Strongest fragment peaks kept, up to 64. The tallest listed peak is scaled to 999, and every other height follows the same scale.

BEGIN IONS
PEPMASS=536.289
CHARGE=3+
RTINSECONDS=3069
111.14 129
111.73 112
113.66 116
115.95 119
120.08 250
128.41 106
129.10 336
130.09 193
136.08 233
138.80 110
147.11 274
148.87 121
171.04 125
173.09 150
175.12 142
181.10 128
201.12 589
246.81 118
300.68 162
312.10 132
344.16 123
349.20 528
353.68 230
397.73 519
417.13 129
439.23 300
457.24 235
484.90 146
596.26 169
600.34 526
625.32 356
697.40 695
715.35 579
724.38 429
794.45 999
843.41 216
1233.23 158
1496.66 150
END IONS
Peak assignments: {"internal-TA": 173.09, "y(1)": 175.12, "internal-SL": 201.12, "y(5)++": 300.68, "b(3)": 344.16, "y(6)++": 349.20, "y(7)++": 397.73, "b(4)-H2O": 439.23, "b(4)": 457.24, "y(5)": 600.34, "y(6)": 697.40, "y(7)": 794.45}
Putative IDs: {"QQSLPSTAPPPQSLR": "probable, 90%"}
Elemental formula: C69H115N21O23
Bond coverage: 6 of 14
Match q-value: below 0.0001

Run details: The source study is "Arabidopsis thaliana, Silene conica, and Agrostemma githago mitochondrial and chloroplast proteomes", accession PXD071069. Sample conditions: organism: Arabidopsis thaliana; strain: Col-0; material: purified chloroplasts from rosette leaves; time: about 9 weeks after sowing; medium: potting mix, short day (10 h light); extract: PreOmics iST lysis, S-trap tryptic digest. The peptides result from digestion with trypsin. The spectra come from Q Exactive HF, and fragmentation was by HCD.